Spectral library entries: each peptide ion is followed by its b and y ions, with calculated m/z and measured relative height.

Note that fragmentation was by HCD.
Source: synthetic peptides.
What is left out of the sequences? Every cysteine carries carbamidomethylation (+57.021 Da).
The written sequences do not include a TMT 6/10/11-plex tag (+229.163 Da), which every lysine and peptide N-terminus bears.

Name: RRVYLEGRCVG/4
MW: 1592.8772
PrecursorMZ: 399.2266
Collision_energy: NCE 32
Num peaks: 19
175.108 10 y2
181.462 17 b2³⁺
268.840 31 b4³⁺
271.690 10 b2²⁺
306.534 13 b5³⁺
349.548 41 b6³⁺
368.556 18 b7³⁺
402.756 22 b4²⁺
420.589 100 b8³⁺
473.933 52 b9³⁺
491.239 7 y4
506.956 10 b10³⁺
523.819 10 b6²⁺
548.261 65 y5
552.330 27 b7²⁺
630.380 19 b8²⁺
677.304 42 y6
790.388 11 y7
1052.519 8 y9

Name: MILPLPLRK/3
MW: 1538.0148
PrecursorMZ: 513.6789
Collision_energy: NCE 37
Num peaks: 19
266.692 2 y2²⁺
361.211 22 b1
371.760 8 y4²⁺
376.276 26 y1
474.295 39 b2
476.829 22 y6²⁺
532.377 2 y2
533.371 18 y7²⁺
582.380 5 b8²⁺
587.379 100 b3
589.913 24 y8²⁺
684.432 6 b4
742.514 8 y4
797.516 23 b5
855.598 2 y5
952.651 24 y6
1007.652 2 b7
1065.735 4 y7
1178.819 1 y8

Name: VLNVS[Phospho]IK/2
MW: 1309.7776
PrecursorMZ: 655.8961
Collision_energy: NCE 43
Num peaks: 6
329.239 38 b1
376.276 29 y1
442.323 16 b2
489.360 9 y2
556.366 20 b3
656.358 100 y3

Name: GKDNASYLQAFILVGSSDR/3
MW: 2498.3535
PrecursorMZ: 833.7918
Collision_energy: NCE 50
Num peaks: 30
175.119 100 y1
287.192 8 b1
290.146 7 y2
322.728 4 b2²⁺
377.178 6 y3
380.242 99 b3²⁺
437.263 55 b4²⁺
464.210 5 y4
472.782 37 b5²⁺
516.298 80 b6²⁺
521.231 21 y5
597.830 37 b7²⁺
620.300 17 y6
644.450 4 b2
654.372 16 b8²⁺
718.401 17 b9²⁺
733.384 15 y7
753.919 1 b10²⁺
759.477 24 b3
827.454 2 b11²⁺
846.468 14 y8
873.519 17 b4
944.557 9 b5
993.536 9 y9
1031.589 11 b6
1064.573 6 y10
1192.632 3 y11
1194.652 7 b7
1305.716 2 y12
1307.736 3 b8